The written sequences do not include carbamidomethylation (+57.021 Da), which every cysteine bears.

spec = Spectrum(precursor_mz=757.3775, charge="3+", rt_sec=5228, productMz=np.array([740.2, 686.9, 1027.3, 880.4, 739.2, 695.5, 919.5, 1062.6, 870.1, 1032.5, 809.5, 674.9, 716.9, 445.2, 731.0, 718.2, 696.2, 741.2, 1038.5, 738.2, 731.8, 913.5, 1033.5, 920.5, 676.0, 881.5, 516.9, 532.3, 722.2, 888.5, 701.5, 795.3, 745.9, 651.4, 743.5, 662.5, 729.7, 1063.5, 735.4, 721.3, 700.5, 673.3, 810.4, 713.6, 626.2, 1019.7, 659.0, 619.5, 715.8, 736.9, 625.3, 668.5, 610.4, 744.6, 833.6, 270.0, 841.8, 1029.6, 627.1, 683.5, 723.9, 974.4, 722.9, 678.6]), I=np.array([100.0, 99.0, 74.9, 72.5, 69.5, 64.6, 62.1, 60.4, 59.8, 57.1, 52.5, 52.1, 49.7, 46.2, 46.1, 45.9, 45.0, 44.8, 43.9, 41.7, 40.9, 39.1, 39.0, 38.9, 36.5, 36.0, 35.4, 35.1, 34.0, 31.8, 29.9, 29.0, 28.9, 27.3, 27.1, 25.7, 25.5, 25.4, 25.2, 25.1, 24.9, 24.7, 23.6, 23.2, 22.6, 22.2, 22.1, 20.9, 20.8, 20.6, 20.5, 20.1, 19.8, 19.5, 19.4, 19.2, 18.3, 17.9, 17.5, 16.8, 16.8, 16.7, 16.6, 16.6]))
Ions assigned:
445.2	y4
532.3	y5
809.5	y7
880.4	y8
1038.5	y10
919.5	b8
1032.5	b9
696.2	b13++
731.8	b14++
870.1	b16++
913.5	b17++
1027.3	b19++
1062.6	b20++
1019.7	y19-H2O++
651.4	b12-H2O++
686.9	b13-H2O++
673.3	a6
810.4	y7 M+1
881.5	y8 M+1
920.5	b8 M+1
1033.5	b9 M+1
Leading candidate: LTDEEIAFIAESAANYSNLAK (very strong)
Calculated mass: 2269.1114 Da; Precursor error: -0.3 ppm; Matched intensity: 43%; Backbone bonds with an ion: 9 of 20; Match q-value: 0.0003; Residues whose order the peaks leave open: L1-F8, A10-E11, S12-A13, N15-Y16, N18-L19

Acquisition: The sample was digested using trypsin. Note that fragmentation was by CID. Low-resolution MS/MS; allow 0.5 m/z on fragment masses.